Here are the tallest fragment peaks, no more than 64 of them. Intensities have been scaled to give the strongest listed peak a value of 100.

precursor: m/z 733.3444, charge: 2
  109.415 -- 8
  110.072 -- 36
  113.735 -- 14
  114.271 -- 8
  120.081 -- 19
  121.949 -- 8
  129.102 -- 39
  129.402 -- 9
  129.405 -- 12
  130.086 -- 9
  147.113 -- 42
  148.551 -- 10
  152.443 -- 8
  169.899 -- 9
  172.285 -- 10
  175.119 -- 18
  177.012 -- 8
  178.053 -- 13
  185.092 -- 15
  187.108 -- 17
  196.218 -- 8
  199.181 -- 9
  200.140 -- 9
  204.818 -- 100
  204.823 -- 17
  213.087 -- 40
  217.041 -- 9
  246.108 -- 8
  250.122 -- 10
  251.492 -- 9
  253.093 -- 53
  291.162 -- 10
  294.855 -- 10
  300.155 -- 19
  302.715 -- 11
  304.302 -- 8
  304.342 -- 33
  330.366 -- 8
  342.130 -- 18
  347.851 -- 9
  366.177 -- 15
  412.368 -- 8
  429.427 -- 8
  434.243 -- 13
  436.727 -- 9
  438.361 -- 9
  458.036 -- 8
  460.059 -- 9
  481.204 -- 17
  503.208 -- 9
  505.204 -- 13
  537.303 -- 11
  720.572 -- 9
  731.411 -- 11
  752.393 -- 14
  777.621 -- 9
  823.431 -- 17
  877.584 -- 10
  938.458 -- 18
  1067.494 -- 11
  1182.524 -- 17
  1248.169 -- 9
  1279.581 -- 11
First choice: VSPDEDASQGSFVK (confidence 99%)
Mods: none | Theoretical neutral mass: 1464.6733 Da | Precursor mass error: +0.7 ppm | Observed mass: 1464.674 Da | Stretches of unproven order: V1-S2, S8-Q9, G10-V13
Fragment matches:
| m/z | ion |
|---|---|
| 147.113 | y1+ |
| 537.303 | y5+ |
| 752.393 | y7+ |
| 823.431 | y8+ |
| 938.458 | y9+ |
| 1067.494 | y10+ |
| 1182.524 | y11+ |
| 1279.581 | y12+ |
| 187.108 | b2+ |
| 129.102 | y1-H2O+ |
| 130.086 | y1-NH3+ |
| 120.081 | imm F |

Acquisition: The protein sample was treated with trypsin for digestion. Recorded on Q Exactive.